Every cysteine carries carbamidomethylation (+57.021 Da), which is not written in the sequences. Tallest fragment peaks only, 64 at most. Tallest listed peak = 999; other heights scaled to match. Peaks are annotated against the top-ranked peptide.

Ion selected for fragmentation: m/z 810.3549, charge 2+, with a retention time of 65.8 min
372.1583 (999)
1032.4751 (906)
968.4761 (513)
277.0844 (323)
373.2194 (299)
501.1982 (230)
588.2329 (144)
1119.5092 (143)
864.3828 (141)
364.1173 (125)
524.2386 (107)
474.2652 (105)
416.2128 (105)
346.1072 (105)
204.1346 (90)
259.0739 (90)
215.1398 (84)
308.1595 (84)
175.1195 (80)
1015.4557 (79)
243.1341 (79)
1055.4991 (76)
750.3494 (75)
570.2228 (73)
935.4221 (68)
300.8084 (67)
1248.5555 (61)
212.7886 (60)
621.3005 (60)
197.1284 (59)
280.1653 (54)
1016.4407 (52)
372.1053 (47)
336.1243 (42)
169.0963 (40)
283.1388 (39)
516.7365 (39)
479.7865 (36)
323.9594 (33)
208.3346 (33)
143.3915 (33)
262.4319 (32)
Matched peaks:
- 175.12: y1
- 373.22: y3
- 474.27: y4
- 621.30: y5
- 750.35: y6
- 864.38: y7
- 935.42: y8
- 1032.48: y9
- 516.74: y9^2+
- 1119.51: y10
- 1248.56: y11
- 372.16: b3
- 501.20: b4
- 588.23: b5
- 968.48: y9-CH4SO
- 1015.46: y9-NH3
- 308.16: b3-CH4SO
- 570.22: b5-H2O
- 197.13: a2
- 169.10: int. PA
- 259.07: int. M[Oxidation]E-H2O
- 277.08: int. M[Oxidation]E
- 283.14: int. PAN
- 346.11: int. M[Oxidation]ES-H2O
- 364.12: int. M[Oxidation]ES
Assignment: [Gln->pyro-Glu]-QLM[Oxidation]ESPANEM[Oxidation]TPTR 0.99
Modified residues: cyclisation to pyroglutamate on the N-terminus, oxidation on M3 and oxidation on M10; Formula: C65H106N18O26S2; Monoisotopic mass: 1618.6967 Da; Precursor mass error: -0.9 ppm; Share of listed intensity explained: 83%; Backbone bonds with an ion: 10 of 13; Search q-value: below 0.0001; Source protein: Cytosol aminopeptidase (Lap3, Q68FS4); Precursor neutral mass: 1618.695 Da; Order taken from the database: Q1-M3, P12-T13

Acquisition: The analysed material came from Rattus norvegicus. The sample: strain: Sprague-Dawley; material: liver; treatment: none (standard diet alone); dose: 0 mg/kg body weight; medium: standard diet; time: 12 weeks. Digestion of the proteins employed trypsin. Fragment spectra were generated by HCD and measured on Q Exactive.